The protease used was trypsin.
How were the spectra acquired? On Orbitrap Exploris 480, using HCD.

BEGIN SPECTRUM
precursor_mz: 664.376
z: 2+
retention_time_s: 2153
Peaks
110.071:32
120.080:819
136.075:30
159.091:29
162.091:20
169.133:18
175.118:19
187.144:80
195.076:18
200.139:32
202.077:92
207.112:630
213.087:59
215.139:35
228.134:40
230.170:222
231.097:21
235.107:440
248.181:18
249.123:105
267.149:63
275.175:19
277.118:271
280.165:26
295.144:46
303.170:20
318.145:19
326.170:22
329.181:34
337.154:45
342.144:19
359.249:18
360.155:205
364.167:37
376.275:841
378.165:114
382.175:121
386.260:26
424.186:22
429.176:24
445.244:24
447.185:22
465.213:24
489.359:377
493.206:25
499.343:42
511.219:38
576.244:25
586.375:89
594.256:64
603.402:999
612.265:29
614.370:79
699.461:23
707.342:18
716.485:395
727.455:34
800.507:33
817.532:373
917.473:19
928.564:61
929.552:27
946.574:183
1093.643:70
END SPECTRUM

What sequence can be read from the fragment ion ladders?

The neutral mass is 1326.737 Da for the 2+ precursor at m/z 664.376.

y series (read from the C-terminus; start 19.018, water plus a proton):
y1 376.275: +357.257 = K(+229.16)
y2 489.359: +113.084 = L/I
y3 603.402: +114.043 = N
y4 716.485: +113.083 = L/I
y5 817.532: +101.047 = T
y6 946.574: +129.042 = E
y7 1093.643: +147.069 = F
Last y ion to MH+: 234.10 = possibly A + Y, or F + S, or H + P (order not shown)

Series: b; read from: N-terminus; start: a proton (1.007):
b2 235.107: +234.100 = possibly A + Y, or F + S, or H + P (order not shown)
b3 382.175: +147.068 = F
b4 511.219: +129.044 = E
b5 612.265: +101.046 = T

So far the sequence reads [234.100 Da]FETLNLK[TMT6plex], with masses in place of the unread parts. Leu and Ile weigh the same, so both are written L.

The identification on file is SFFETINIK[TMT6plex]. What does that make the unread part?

- SF: calculated 234.100, observed 234.100
Peptide mass: 1326.739 Da (calculated).

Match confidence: almost certain, 99%
Assigned peaks:
y1 376.28
y2 489.36
y3 603.40
y4 716.49
y5 817.53
y6 946.57
y7 1093.64
b2 235.11
b3 382.18
b4 511.22
b5 612.27
y1-NH3 359.25
y3-NH3 586.38
y4-NH3 699.46
y5-NH3 800.51
y6-H2O 928.56
y6-NH3 929.55
b3-H2O 364.17
b4-H2O 493.21
b5-H2O 594.26
b6-H2O 707.34
a2 207.11
int TI-CO 187.14
int IN-CO 200.14
int ET-H2O 213.09
int TI 215.14
int IN 228.13
int ET 231.10
int FE-CO 249.12
int FF-CO 267.15
int FE 277.12
int FF 295.14
int TIN 329.18
int FET-H2O 360.16
int FET 378.17
int FFE 424.19
F immonium 120.08
tag ion 230.17